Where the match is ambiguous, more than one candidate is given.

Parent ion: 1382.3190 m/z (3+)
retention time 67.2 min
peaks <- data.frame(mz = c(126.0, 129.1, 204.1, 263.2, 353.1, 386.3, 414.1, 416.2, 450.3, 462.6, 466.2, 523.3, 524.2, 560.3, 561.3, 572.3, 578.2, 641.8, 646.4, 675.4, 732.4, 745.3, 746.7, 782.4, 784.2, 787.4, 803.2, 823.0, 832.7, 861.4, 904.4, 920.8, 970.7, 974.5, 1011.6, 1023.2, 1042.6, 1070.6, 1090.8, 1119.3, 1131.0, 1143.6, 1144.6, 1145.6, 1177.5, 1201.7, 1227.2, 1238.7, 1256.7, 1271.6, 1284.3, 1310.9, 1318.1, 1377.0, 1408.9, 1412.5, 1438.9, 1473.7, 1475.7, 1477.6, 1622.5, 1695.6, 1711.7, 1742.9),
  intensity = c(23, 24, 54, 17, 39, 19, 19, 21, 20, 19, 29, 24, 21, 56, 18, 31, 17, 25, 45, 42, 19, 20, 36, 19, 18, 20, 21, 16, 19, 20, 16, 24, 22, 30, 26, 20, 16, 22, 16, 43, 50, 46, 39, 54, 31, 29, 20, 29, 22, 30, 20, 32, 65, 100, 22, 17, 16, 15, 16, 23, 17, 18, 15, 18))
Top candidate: TNHIGHTGYLNTVTVSPDGSLCASGGKDGQ[+0.9840]AMLWDLNEGK
Probability correct: 0.40
Other contenders: TNHIGHTGYLNTVTVSPDGSLCASGGKDGQAMLWDLNEGK with an M+1 precursor - 0.20
Fragment matches for the first candidate: 204.1 is y2 | 560.3 is y5 | 675.4 is y6 | 861.4 is y7 | 974.5 is y8 | 1477.6 is y13 | 1090.8 is y21^2 | 1119.3 is y22^2 | 746.7 is y22^3 | 1177.5 is y23^2 | 1310.9 is y38^3 | 353.1 is b3 | 466.2 is b4 | 523.3 is b5 | 1271.6 is b37^3 | 129.1 is y1-H2O | 561.3 is y5 iso1

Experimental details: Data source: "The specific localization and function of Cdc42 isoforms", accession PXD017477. The analysed material came from Homo sapiens. Recorded for this sample: strain: HEK; material: cell lysate; extract: GFP-Trap immunoprecipitation, on-bead trypsin/LysC digest; time: 2 days after transfection. The proteins were cleaved with trypsin. Peptides were fragmented with HCD and the spectra were recorded on Orbitrap Fusion. Fragment m/z values are accurate only to about 0.5.